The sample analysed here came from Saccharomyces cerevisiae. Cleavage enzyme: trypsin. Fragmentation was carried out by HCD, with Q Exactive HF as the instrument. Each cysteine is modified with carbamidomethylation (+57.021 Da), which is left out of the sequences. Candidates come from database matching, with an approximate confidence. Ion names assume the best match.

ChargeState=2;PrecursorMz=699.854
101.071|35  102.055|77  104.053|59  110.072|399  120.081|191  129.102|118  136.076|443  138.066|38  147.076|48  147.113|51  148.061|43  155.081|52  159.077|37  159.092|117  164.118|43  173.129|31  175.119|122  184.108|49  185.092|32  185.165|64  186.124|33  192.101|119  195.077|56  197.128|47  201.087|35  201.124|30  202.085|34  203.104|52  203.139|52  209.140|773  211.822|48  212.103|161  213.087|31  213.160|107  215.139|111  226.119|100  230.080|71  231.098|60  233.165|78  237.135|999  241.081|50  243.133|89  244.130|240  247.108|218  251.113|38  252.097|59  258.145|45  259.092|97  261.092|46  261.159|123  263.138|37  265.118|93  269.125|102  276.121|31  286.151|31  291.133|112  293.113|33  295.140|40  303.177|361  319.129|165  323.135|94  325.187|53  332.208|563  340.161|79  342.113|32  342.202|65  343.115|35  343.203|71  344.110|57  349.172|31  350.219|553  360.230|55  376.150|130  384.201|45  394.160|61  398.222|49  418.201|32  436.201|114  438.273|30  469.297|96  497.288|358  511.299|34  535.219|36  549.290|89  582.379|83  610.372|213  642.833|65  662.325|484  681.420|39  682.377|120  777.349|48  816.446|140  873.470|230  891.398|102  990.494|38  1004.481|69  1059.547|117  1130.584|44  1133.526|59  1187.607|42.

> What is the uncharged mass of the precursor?
From (m/z − 1.00728) × 2 we get 1397.693 Da.

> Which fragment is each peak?
129.10  y1-H2O
147.11  y1
159.09  immonium W
184.11  a2
195.08  b2-NH3
212.10  b2
244.13  y2-H2O
251.11  b3-H2O
252.10  b3-NH3
269.13  b3
323.14  b4-NH3
340.16  b4
349.17  y3
436.20  y4
549.29  y5
642.83  y13²⁺
816.45  y8
873.47  y9
1059.55  y10
1130.58  y11
1187.61  y12

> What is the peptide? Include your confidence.
NPGAWGPGIISSDK 0.99

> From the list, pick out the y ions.
y1, y3, y4, y5, y8, y9, y10, y11, y12 and y13.

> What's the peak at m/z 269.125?
m/z 269.125 is labelled b3, which refers to the first 3 residues (NPG), charge 1+.